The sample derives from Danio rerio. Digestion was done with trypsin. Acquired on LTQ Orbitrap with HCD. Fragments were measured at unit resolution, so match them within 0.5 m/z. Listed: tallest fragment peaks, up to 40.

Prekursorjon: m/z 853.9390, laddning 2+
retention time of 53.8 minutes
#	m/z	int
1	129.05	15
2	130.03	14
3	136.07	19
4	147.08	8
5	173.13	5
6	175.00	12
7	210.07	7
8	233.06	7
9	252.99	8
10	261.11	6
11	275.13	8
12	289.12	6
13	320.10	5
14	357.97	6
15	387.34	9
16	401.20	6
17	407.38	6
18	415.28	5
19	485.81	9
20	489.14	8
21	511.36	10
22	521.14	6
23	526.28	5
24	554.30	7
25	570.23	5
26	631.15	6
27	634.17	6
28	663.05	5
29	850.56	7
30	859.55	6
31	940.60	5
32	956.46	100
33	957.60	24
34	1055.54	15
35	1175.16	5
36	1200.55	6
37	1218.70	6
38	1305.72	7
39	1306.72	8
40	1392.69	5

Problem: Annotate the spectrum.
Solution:
ion	m/z
y1	175.00
y3	387.34
y7	859.55
y8	956.46
y9	1055.54
y10	1218.70
y11	1305.72
y12	1392.69
b5	489.14
y10-H2O	1200.55
b6-H2O	634.17
a2	173.13
imm. Y	136.07
y8 iso1	957.60

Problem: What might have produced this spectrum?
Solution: ISNSSYVPTQQDVLR - confident, 99%

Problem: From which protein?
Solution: Adenylate cyclase-inhibiting G alpha protein (gnaia, Q7ZW82), residues 185 to 199.

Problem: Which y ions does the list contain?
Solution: y1, y3, y7, y8, y9, y10, y11 and y12.

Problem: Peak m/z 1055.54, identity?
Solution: That peak, m/z 1055.54, is y9: the last 9 residues (VPTQQDVLR), charge 1+.

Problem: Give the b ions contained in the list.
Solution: b5.